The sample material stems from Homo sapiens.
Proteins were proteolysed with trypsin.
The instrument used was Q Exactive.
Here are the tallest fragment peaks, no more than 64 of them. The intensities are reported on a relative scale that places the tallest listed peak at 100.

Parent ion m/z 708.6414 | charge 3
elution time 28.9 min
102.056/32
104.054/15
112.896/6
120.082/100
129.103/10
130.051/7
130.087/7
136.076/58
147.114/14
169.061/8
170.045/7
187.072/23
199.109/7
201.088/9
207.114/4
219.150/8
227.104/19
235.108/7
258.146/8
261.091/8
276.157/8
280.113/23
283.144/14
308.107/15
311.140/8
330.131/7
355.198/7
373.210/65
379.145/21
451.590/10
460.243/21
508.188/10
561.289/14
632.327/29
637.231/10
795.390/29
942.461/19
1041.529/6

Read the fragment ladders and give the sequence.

The 3+ precursor ion, m/z 708.6414, has neutral mass 2122.902 Da.

y ladder, read from the C-terminal end, beginning with water plus a proton (19.018):
y1 147.114: +128.096 = K
y2 276.157: +129.043 = E
y3 373.210: +97.053 = P
y4 460.243: +87.033 = S
y5 561.289: +101.046 = T
y6 632.327: +71.038 = A
y7 795.390: +163.063 = Y
y8 942.461: +147.071 = F
y9 1041.529: +99.068 = V
End of the y ladder to MH+: 1082.38 = an unassigned stretch

In the b series, reading runs from the N-terminus and begins at a proton (1.007):
b2 308.107: +307.100 = tentatively C(+57.02) + F, order unknown
b3 379.145: +71.038 = A
b4 508.188: +129.043 = E
b5 637.231: +129.043 = E

The complement of y 1041.529 lies 446.16 from b 637.231: an unassigned stretch

The steps fix <307.100>AEE<446.16>VFYATSPEK, where a mass stands for residues that they leave open.

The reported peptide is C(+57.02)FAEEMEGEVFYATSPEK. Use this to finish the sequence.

307.100 Da is C(+57.02)F, whose residues add up to 307.099.
446.16 Da is MEGE, whose residues add up to 446.147.
Its calculated mass is 2122.886 Da, and the precursor gives 2122.902.

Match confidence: very high, 99%
Fragment annotation: 102.056 imm E, 104.054 imm M, 120.082 imm F, 129.103 y1-18, 130.087 y1-17, 136.076 imm Y, 147.114 y1, 169.061 int EG-18, 187.072 int EG, 199.109 int PE-28, 201.088 int AE, 207.114 int YA-28, 227.104 int PE, 235.108 int YA, 258.146 y2-18, 261.091 int EM, 276.157 y2, 280.113 a2, 283.144 int FY-28, 308.107 b2, 311.140 int FY, 330.131 int AEE, 355.198 y3-18, 373.210 y3, 379.145 b3, 460.243 y4, 508.188 b4, 561.289 y5, 632.327 y6, 637.231 b5, 795.390 y7, 942.461 y8, 1041.529 y9